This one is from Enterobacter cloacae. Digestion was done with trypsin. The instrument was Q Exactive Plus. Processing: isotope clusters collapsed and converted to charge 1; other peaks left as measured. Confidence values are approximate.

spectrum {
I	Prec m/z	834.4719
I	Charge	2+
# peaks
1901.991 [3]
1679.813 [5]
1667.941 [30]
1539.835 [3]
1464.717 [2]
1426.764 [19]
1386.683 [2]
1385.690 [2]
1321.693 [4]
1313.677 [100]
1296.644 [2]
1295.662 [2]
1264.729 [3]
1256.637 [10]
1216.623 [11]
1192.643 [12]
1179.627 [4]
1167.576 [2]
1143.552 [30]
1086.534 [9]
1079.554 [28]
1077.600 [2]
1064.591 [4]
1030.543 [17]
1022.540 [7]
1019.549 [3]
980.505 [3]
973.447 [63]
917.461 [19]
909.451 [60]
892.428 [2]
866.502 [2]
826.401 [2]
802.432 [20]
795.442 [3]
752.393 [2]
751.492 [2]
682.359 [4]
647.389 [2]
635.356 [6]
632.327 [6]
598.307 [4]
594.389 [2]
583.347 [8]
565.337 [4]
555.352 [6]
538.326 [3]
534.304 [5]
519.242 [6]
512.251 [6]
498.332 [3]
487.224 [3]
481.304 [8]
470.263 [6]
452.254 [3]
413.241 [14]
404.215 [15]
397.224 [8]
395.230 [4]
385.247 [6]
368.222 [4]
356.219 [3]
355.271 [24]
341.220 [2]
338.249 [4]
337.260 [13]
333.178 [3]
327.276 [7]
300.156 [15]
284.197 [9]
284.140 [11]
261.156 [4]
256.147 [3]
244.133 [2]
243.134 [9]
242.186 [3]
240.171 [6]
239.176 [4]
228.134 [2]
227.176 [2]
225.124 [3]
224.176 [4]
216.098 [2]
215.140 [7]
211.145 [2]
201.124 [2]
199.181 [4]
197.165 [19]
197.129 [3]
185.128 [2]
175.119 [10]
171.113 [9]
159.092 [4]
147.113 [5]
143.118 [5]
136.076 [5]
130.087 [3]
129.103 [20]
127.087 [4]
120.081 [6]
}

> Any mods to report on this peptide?
No, there is none to report.

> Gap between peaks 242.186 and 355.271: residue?
Gap of 113.085 observed, consistent with residue mass 113.084 for leucine or isoleucine (L/I).

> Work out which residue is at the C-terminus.
K = lysine.

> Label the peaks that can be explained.
y1+ +K 147.113, y3+ +GE 333.178, y4+ +A 404.215, y5+ +D 519.242, y6+ +L 632.327, y8+ +GL 802.432, y9+ +D 917.461, y10+ +I 1030.543, y11+ +W 1216.623, y12+ +P 1313.677, y13+ +L 1426.764, y14+ +L 1539.835, b2+ +KL 242.186, b3+ +L 355.271, b6+ +PWI 751.492, b11+ 1264.729, y1-H2O+ 129.103, y1-NH3+ 130.087, y12-H2O+ 1295.662, y12-NH3+ 1296.644, b2-H2O+ 224.176, b3-H2O+ 337.260, a3+ 327.276, precursor+ 1667.941, internal GLL 284.197, internal LDA 300.156, internal LPW 397.224, internal LLDA 413.241, internal PWID 512.251, internal PWIDGL 682.359, imm. W 159.092

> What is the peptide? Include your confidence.
KLLPWIDGLLDAGEK [secure]

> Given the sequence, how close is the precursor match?
Expected m/z 834.4720; deviation -0.1 ppm.

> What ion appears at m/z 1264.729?
m/z 1264.729: b11+, the first 11 residues (KLLPWIDGLLD), charge 1+.

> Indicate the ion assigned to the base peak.
Identity of m/z 1313.677: y12+ - the last 12 residues (PWIDGLLDAGEK), charge 1+.